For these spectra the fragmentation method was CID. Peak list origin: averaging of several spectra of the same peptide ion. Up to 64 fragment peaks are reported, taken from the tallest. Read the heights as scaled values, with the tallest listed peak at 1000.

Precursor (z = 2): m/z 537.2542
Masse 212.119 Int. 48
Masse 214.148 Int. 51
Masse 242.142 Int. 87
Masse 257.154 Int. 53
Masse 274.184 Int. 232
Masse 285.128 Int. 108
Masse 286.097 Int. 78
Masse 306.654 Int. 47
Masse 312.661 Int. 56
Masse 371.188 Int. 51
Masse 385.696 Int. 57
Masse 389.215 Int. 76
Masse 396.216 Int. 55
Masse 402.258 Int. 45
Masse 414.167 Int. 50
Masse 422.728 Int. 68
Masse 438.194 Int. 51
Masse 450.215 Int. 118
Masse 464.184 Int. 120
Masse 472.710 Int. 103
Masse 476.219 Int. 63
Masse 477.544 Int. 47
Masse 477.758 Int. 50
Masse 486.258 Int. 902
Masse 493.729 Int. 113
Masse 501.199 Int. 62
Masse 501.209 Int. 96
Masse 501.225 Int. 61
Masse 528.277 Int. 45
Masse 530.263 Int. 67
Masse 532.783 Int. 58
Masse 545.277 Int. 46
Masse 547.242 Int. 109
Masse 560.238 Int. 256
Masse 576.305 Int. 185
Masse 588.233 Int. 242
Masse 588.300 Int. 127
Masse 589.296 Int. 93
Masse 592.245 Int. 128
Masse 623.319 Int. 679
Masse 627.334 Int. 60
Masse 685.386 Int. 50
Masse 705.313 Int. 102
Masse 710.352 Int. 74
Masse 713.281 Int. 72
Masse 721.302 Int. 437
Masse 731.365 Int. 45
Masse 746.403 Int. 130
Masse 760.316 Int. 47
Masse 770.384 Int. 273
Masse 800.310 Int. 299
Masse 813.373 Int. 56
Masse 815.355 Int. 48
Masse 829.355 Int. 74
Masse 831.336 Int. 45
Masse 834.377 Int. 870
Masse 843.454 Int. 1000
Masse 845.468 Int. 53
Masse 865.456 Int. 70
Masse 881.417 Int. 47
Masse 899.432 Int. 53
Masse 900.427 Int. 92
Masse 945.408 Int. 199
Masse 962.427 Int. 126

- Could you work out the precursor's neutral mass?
  Mass (neutral) 1072.494 Da, computed as (m/z − 1.00728) × 2.

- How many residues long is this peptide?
  9 amino acid residues.

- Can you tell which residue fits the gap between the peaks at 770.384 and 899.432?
  The residue matching the gap of 129.048 is glutamate (E), residue mass 129.043.

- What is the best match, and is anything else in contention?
  SSEFHPDVR
Conf.: confident

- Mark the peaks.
  y2 = 274.184 | b3-H2O = 286.097 | y6^2+ = 385.696 | int EFH = 414.167 | y7^2+ = 450.215 | y4 = 486.258 | y8^2+ = 493.729 | int SEFH = 501.199 | a5 = 560.238 | b5 = 588.233 | y5 = 623.319 | y6 = 770.384 | b7 = 800.310 | y7-H2O = 881.417 | y7 = 899.432